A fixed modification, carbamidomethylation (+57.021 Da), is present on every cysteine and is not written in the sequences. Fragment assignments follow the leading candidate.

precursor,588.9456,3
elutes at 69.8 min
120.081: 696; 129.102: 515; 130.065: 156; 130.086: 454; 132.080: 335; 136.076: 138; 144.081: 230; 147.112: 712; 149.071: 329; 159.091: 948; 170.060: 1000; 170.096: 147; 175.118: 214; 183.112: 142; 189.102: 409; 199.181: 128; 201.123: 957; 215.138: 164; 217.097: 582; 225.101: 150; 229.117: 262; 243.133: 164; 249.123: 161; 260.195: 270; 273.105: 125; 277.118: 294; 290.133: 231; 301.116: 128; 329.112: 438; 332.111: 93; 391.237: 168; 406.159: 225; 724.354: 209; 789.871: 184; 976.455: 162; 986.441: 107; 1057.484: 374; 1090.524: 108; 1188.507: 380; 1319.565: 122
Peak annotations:
147.112,y_1
260.195,y_2
391.237,y_3
724.354,y_12++
789.871,y_13++
129.102,y_1-H2O
130.086,y_1-NH3
290.133,a_2
159.091,immonium W
First choice: WMAEIERDDIDMLK, probability 90%
Formula: C76H121N19O25S2; Calculated monoisotopic mass: 1763.8222 Da; Mass error: -4.1 ppm; Backbone bonds with an ion: 5 of 13; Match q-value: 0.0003; Protein: Protein lin-52 homolog (Lin52, Q8CD94); Location: 57-70; Protein's organism: Mus musculus; Observed mass: 1763.815 Da; Residues whose order the peaks leave open: A3-D11

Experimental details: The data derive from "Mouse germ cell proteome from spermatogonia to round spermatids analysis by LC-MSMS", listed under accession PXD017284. Sampled organism(s): Mus musculus. Recorded for this sample: material: male germ cells; time: round spermatids; fraction: fraction 1. The peptides come from proteins digested with trypsin. Acquired on Q Exactive HF with HCD.